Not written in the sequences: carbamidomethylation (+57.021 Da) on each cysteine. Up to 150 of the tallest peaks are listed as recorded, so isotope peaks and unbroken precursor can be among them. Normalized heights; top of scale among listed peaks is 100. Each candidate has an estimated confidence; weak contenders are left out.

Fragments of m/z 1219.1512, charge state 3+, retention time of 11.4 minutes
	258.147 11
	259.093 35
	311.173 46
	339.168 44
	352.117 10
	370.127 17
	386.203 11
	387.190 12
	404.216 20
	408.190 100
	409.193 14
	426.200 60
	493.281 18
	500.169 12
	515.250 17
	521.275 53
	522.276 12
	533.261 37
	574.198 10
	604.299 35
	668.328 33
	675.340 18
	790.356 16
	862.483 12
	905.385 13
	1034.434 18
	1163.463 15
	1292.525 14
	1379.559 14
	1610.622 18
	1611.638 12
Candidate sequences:
1) [-17.0265]-QGGLSLEEEEEEDANSESEGSSSEEEDDAAEQEK (strong)
Formula: C142H215N37O76 | Theoretical neutral mass: 3654.4096 Da | Cleavages seen: 14 of 33 | Taxon: Homo sapiens | Neutral mass: 3654.432 Da
Peak annotations: 258.147: y2-H2O | 259.093: int(EE) | 311.173: a4 | 339.168: b4 | 386.203: y3-H2O | 387.190: y3-NH3 | 404.216: y3 | 408.190: b5-H2O | 409.193: b5-H2O 13C | 426.200: b5 | 515.250: y4-H2O | 521.275: b6-H2O | 522.276: b6-H2O 13C | 533.261: y4 | 604.299: y5 | 668.328: b7 | 675.340: y6 | 790.356: y7 | 905.385: y8 | 1034.434: y9 | 1163.463: y10 | 1292.525: y11 | 1379.559: y12 | 1610.622: y15 | 1611.638: y15 13C

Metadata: Taxon: Homo sapiens. Experimental condition: method: Asp-N digestion; ptm analysed: acetylation. Fragment ions were generated by HCD.